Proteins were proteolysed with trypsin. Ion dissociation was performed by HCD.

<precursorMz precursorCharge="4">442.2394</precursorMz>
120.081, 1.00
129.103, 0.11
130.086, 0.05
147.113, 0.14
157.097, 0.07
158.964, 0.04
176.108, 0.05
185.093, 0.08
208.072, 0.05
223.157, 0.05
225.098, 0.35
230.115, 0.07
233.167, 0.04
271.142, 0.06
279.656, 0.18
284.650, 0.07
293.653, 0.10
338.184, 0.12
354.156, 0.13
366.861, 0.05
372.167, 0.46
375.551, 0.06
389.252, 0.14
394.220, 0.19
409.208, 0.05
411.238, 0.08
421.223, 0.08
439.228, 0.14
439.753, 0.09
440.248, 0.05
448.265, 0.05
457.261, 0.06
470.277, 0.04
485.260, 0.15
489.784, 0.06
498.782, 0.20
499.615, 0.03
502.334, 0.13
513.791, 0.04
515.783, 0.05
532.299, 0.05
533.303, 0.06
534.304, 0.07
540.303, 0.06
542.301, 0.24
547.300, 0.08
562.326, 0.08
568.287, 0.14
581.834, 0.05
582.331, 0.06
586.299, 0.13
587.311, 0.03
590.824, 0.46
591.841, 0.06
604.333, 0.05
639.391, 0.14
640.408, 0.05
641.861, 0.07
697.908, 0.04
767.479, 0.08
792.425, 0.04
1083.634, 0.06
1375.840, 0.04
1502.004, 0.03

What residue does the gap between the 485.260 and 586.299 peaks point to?
Peak-to-peak difference 101.039; matches threonine (T), residue mass 101.048.

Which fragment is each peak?
m/z 147.11: y1 +K
m/z 389.25: y2 +K[+114.0429]
m/z 502.33: y3 +L
m/z 639.39: y4 +H
m/z 448.27: y6²⁺ +QQ
m/z 498.78: y7²⁺ +T
m/z 542.30: y8²⁺ +S
m/z 590.82: y9²⁺ +P
m/z 394.22: y9³⁺
m/z 540.30: y13³⁺
m/z 372.17: b3 +FSH
m/z 485.26: b4 +I
m/z 586.30: b5 +T
m/z 293.65: b5²⁺
m/z 129.10: y1-H2O
m/z 130.09: y1-NH3
m/z 439.75: y6-NH3²⁺
m/z 489.78: y7-H2O²⁺
m/z 533.30: y8-H2O²⁺
m/z 354.16: b3-H2O
m/z 568.29: b5-H2O
m/z 284.65: b5-H2O²⁺
m/z 457.26: a4
m/z 157.10: internal-PS-CO
m/z 185.09: internal-PS
m/z 225.10: internal-SH
m/z 230.12: internal-TQ
m/z 338.18: internal-SHI
m/z 439.23: internal-SHIT
m/z 120.08: imm(F)
m/z 440.25: y6-NH3²⁺ 13C
m/z 587.31: b5 13C

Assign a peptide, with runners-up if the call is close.
1) FSHITPSTQQHLK[+114.0429]K, secure

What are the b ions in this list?
b3, b4 and b5.

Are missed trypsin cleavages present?
No missed cleavages.

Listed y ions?
y1, y2, y3, y4, y6, y7, y8, y9 and y13.

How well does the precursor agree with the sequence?
m/z calculated: 442.2391. Resulting error: +0.8 ppm.